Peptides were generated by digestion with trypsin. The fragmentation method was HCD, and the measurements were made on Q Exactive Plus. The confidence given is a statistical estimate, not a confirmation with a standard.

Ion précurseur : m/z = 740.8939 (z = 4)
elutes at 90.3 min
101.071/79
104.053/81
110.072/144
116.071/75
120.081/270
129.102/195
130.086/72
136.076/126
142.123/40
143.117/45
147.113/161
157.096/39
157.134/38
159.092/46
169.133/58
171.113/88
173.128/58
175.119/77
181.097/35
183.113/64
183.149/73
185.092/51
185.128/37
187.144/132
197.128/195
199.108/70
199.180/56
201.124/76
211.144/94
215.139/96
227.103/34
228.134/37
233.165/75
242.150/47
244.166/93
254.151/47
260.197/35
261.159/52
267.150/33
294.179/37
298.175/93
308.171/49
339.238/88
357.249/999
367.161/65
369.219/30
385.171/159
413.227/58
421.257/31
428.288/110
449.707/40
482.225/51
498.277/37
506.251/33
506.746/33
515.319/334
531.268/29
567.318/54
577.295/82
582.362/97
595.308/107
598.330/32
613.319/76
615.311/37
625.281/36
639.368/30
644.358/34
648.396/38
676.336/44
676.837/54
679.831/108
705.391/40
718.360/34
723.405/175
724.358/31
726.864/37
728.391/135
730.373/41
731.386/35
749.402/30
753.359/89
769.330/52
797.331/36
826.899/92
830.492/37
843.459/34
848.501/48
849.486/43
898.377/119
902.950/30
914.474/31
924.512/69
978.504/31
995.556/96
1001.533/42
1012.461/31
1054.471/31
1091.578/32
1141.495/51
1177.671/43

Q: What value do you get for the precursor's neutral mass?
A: Neutral mass = 4 × (m/z − 1.00728) = 2959.546 Da.

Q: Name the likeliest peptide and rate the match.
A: KGNSLDIPVAVTIFFGANDSALKDENPK 99%

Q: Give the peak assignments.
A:
- y1+ +K, 147.11
- y2+ +P, 244.17
- y6+, 730.37
- y7+ +L, 843.46
- y9+ +SA, 1001.53
- y13++, 679.83
- y14++ +F, 753.36
- y15++ +F, 826.90
- b6+, 615.31
- b7+ +I, 728.39
- b8++ +P, 413.23
- b9+ +V, 924.51
- b10+ +A, 995.56
- b10++, 498.28
- b12++ +VT, 598.33
- y1-H2O+, 129.10
- y1-NH3+, 130.09
- b12-H2O+, 1177.67
- b18-NH3++, 914.47
- immonium F, 120.08

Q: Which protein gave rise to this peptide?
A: Isoamyl acetate-hydrolyzing esterase 1 homolog (IAH1, Q2TAA2), residues 72 to 99.

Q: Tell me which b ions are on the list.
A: b6, b7, b8, b9, b10 and b12.